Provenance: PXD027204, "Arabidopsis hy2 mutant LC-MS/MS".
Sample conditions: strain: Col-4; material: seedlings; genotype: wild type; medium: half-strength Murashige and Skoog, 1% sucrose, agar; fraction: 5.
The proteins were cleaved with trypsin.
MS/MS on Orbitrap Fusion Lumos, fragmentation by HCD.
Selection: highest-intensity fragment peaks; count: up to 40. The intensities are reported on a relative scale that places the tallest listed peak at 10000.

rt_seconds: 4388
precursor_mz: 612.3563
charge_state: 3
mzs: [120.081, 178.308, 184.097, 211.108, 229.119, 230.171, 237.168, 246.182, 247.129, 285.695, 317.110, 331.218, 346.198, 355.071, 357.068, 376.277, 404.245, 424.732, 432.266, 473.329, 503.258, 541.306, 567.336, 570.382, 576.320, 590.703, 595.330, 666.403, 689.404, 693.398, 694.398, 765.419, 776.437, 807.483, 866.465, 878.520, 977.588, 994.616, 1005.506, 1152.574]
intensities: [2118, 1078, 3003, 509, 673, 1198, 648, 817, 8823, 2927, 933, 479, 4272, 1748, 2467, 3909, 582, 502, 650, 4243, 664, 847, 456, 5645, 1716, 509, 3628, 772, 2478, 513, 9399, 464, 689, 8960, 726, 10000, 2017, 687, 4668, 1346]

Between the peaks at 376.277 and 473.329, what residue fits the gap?
Here the gap is 97.052, a match for proline (P) with its residue mass of 97.053.

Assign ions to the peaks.
376.277 y1; 473.329 y2; 237.168 y2 2+; 570.382 y3; 285.695 y3 2+; 331.218 b1; 576.320 b4; 689.404 b5; 776.437 b6; 1005.506 b8; 1152.574 b9; 317.110 SND internal; 120.081 imm(F); 230.171 whole tag

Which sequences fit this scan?
[+229.1629]-TGSTISNDFLPPK[+229.1629]
Match confidence: strong

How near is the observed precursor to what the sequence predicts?
The expected m/z is 612.3487, making the error +12.4 ppm.

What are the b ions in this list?
b1, b4, b5, b6, b8 and b9.

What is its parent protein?
Calcium-binding EF hand family protein (AN1_LOCUS2300, A0A654ECX6), residues 969 to 981; number of other genes with the same peptide: 3.

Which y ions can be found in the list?
y1, y2 and y3.